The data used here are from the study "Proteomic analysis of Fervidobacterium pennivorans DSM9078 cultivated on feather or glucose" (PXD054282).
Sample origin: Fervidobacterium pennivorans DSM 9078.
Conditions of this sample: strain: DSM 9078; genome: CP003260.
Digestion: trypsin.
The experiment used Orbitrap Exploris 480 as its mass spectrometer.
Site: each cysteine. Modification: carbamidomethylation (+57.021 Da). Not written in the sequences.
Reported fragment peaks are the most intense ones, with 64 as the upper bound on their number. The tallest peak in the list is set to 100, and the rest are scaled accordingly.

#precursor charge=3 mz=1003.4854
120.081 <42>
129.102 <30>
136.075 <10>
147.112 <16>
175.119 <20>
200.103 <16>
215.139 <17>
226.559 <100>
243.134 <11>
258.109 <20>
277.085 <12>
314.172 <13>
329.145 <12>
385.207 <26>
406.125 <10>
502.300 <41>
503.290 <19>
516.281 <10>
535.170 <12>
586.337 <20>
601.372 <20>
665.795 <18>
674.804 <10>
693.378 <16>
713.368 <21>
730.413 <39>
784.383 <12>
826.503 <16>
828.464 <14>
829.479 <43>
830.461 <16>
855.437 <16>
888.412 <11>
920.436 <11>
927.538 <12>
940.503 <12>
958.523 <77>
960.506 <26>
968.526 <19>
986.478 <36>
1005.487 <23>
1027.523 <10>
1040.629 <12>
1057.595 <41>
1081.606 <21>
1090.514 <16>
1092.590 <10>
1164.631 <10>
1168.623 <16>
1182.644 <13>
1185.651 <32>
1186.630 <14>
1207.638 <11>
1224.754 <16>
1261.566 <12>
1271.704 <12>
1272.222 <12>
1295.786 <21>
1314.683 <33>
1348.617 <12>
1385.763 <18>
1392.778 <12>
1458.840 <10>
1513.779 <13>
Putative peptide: M(ox)EEELKNLEESFAQEQVEVEVGGGALK
P(correct): 99%
Mods: oxidation on M1 | Chemical formula: C128H206N32O49S | Monoisotopic mass: 3007.4332 Da | Precursor error: +0.4 ppm | Intensity explained: 51%
Matched peaks:
147.11  y1
502.30  y6
601.37  y7
730.41  y8
829.48  y9
958.52  y10
1057.60  y11
1185.65  y12
1314.68  y13
1513.78  y15
277.09  b2
406.13  b3
535.17  b4
1261.57  b10
1348.62  b11
674.80  b11 2+
129.10  y1-H2O
940.50  y10-H2O
1168.62  y12-NH3
713.37  y14-NH3 2+
665.80  b11-H2O 2+
200.10  int(AQ)
215.14  int(EL-CO)
243.13  int(EL)
258.11  int(QE)
329.15  int(AQE)
385.21  int(VEVG)
120.08  Imm-F